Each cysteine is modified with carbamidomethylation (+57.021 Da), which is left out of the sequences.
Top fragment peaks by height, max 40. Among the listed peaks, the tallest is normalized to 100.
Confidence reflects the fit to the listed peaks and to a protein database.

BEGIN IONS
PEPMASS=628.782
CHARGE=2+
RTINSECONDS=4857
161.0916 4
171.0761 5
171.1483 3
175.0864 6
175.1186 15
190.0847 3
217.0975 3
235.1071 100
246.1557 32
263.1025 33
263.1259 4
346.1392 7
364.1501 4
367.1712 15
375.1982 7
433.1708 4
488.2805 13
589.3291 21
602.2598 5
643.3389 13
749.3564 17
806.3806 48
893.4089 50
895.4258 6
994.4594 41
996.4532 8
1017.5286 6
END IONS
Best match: DFTSGCTIEAR
Certainty: 99%
Modified residues: only the fixed ones; Matched intensity: 83%; Order not fixed by the main ion series: D1-F2
Peak annotations:
| m/z | ion |
|---|---|
| 175.1186 | y1 |
| 235.1071 | a2 |
| 246.1557 | y2 |
| 263.1025 | b2 |
| 346.1392 | b3-H2O |
| 364.1501 | b3 |
| 375.1982 | y3 |
| 433.1708 | b4-H2O |
| 488.2805 | y4 |
| 589.3291 | y5 |
| 749.3564 | y6 |
| 806.3806 | y7 |
| 893.4089 | y8 |
| 994.4594 | y9 |

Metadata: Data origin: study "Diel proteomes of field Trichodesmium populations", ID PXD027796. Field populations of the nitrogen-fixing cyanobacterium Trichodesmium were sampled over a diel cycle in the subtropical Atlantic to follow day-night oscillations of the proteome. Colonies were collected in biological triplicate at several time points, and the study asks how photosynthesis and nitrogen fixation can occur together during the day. Conditions of this sample: organism: Trichodesmium; material: colonies of mixed morphology; setting: open ocean surface, subtropical Atlantic; extract: SDS protein extract, tryptic digest. The protein sample was treated with trypsin for digestion. Data acquired on Q Exactive HF.